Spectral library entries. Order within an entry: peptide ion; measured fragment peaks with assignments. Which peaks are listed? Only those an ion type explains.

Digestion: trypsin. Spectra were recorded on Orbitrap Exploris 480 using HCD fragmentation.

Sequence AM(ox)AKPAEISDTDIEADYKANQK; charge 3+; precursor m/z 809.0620
129.10	75	y(1)-H2O
130.09	10	y(1)-NH3
136.08	13	immonium Y
141.10	10	internal PA-CO
147.11	16	y(1)
169.10	10	internal PA
200.14	67	internal AK
203.07	11	internal SD
219.08	76	b(2)
226.12	9	b(3)-CH4SO
275.17	10	y(2)
290.12	40	b(3)
298.14	30	internal PAE
376.21	20	y(6)^2
389.22	22	y(3)
411.22	10	internal PAEI
418.21	19	b(4)
419.14	25	internal SDTD
460.25	29	y(4)
469.24	27	y(8)^2
515.75	17	b(10)^2
524.75	9	y(9)-H2O^2
525.26	10	y(9)-NH3^2
533.76	19	y(9)^2
566.28	14	b(11)^2
588.35	29	y(5)
590.31	24	y(10)^2
614.79	23	b(12)-H2O^2
623.79	48	b(12)^2
698.34	13	y(12)^2
715.34	45	b(7)
751.41	46	y(6)
787.73	30	prec-CH4SO^3
788.06	53	prec-CH4SO^3 isotope
803.39	11	prec-NH3^3
828.43	41	b(8)
866.44	52	y(7)
920.46	14	y(8)-NH3
937.48	95	y(8)
995.48	25	y(18)-H2O^2
995.96	15	y(18)-NH3^2
1004.48	96	y(18)^2
1030.48	19	b(10)
1048.51	14	y(9)-H2O
1049.50	20	y(9)-NH3
1066.53	100	y(9)
1131.53	13	b(11)
1179.61	25	y(10)
1182.57	14	b(12)-CH4SO
1246.56	54	b(12)
1294.63	18	y(11)
How sure: confident, 99%

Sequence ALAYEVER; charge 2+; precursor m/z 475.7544
136.08	22	immonium Y
157.13	75	a(2)
175.12	20	y(1)
185.13	42	b(2)
207.11	19	internal AY-CO
235.11	8	internal AY
304.16	5	y(2)
403.23	12	y(3)
532.27	23	y(4)
647.35	5	b(6)
695.34	53	y(5)
766.38	100	y(6)
How sure: confident, 99%

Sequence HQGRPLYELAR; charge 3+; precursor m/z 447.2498
110.07	90	immonium H
112.09	3	immonium R-NH3
136.08	6	immonium Y
158.09	5	y(1)-NH3
175.12	23	y(1)
240.13	6	b(4)^2
249.10	4	b(2)-NH3
266.13	7	b(2)
359.24	7	y(3)
431.24	6	y(7)^2
441.25	5	prec-H2O^3
462.23	5	b(4)-NH3
488.28	7	y(4)
491.25	10	b(8)^2
537.81	45	y(9)^2
592.83	3	y(10)-H2O^2
593.33	9	y(10)-NH3^2
601.84	100	y(10)^2
616.34	3	internal PLYEL
651.35	12	y(5)
861.49	15	y(7)
How sure: confident, 99%

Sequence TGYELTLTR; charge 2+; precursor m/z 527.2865
102.06	3	immonium E
131.08	10	a(2)
136.08	100	immonium Y
159.08	14	b(2)
175.12	9	y(1)
193.10	8	internal GY-CO
215.14	3	internal LT
221.09	6	internal GY
259.14	3	y(2)-NH3
265.12	10	internal YE-CO
276.17	6	y(2)
293.12	15	internal YE
304.13	2	b(3)-H2O
322.14	13	b(3)
350.14	4	internal GYE
389.25	10	y(3)
406.20	2	internal YEL
439.25	3	y(7)-H2O^2
448.25	2	y(7)^2
451.19	7	b(4)
472.29	2	y(4)-H2O
490.30	48	y(4)
518.28	6	prec-H2O^2
585.38	4	y(5)-H2O
603.39	69	y(5)
714.42	11	y(6)-H2O
732.43	83	y(6)
895.49	25	y(7)
952.52	21	y(8)
How sure: confident, 99%

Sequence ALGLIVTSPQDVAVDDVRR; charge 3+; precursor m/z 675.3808
143.12	5	internal LG-CO
157.13	25	a(2)
171.11	3	internal LG
175.12	5	y(1)
185.13	19	b(2)
199.18	2	internal LI-CO
213.16	2	internal IV
226.12	1	internal PQ
227.18	2	internal LI
242.15	39	b(3)
284.20	10	internal LGL
327.24	23	a(4)
341.15	4	internal PQD
355.24	26	b(4)
397.28	1	internal LGLI
428.18	2	internal SPQD
430.29	8	y(3)
440.33	6	a(5)
465.26	11	y(8)^2
468.32	5	b(5)
522.78	2	y(9)^2
545.32	9	y(4)
567.39	2	b(6)
626.82	4	y(11)-NH3^2
635.33	25	y(11)^2
660.34	1	y(5)
670.34	2	y(12)-NH3^2
678.85	24	y(12)^2
720.37	2	y(13)-H2O^2
720.87	2	y(13)-NH3^2
729.37	64	y(13)^2
769.91	3	y(14)-H2O^2
770.40	4	y(14)-NH3^2
778.91	100	y(14)^2
813.43	2	y(7)-NH3
826.45	2	y(15)-H2O^2
826.95	3	y(15)-H2O^2 isotope
830.45	2	y(7)
835.45	71	y(15)^2
891.99	5	y(16)^2
911.51	3	y(8)-H2O
912.50	2	y(8)-NH3
920.51	40	y(17)^2
929.52	7	y(8)
1252.65	2	y(11)-NH3
1269.67	2	y(11)
How sure: confident, 99%

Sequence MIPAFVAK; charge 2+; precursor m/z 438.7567
104.05	21	immonium M
120.08	21	immonium F
129.10	12	y(1)-H2O
130.09	4	y(1)-NH3
141.10	5	internal PA-CO
147.11	8	y(1)
169.10	13	internal PA
200.14	4	y(2)-H2O
201.13	5	y(2)-NH3
217.14	100	a(2)
245.13	8	b(2)
316.17	27	internal PAF
316.69	44	y(6)^2
415.24	15	internal PAFV
464.29	13	y(4)
486.28	10	internal PAFVA
535.33	11	y(5)
632.38	83	y(6)
659.36	6	b(6)
How sure: probable, 95%